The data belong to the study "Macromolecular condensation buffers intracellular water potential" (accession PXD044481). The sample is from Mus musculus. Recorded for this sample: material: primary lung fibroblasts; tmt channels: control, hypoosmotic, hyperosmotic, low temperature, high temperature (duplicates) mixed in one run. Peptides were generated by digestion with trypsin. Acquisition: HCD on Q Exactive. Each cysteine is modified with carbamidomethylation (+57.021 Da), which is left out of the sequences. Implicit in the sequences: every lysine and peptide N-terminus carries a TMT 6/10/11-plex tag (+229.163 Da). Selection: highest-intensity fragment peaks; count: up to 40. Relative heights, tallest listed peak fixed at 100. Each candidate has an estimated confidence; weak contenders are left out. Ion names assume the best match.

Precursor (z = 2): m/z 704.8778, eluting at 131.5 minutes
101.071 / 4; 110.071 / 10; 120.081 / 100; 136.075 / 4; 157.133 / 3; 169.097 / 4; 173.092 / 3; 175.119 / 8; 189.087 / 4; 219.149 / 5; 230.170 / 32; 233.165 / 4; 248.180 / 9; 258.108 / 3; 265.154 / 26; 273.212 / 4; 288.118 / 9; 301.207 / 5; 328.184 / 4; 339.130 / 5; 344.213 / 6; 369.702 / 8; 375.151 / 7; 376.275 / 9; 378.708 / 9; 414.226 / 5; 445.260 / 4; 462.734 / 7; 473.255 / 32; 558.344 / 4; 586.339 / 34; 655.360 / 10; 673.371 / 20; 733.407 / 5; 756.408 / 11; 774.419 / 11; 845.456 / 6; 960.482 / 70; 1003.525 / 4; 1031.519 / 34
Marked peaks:
y2 265.154
b1 344.213
b2 473.255
b3 586.339
b4 673.371
b5 774.419
b6 845.456
b7 960.482
b8 1031.519
b4-H2O 655.360
b5-H2O 756.408
a2 445.260
a3 558.344
a8 1003.525
int TA 173.092
int ST 189.087
int ADA 258.108
int TAD 288.118
int STAD 375.151
immonium F 120.081
whole tag 230.170
Proposed peptide: NEISTADAIFV, 99%
Elemental formula: C60[13C]4H102N13[15N]O21 | Explained intensity: 80% | Protein: Plasminogen activator inhibitor 1 (Serpine1, P22777) | Protein positions: 112-122 | Species: Mus musculus | Observed mass: 1407.741 Da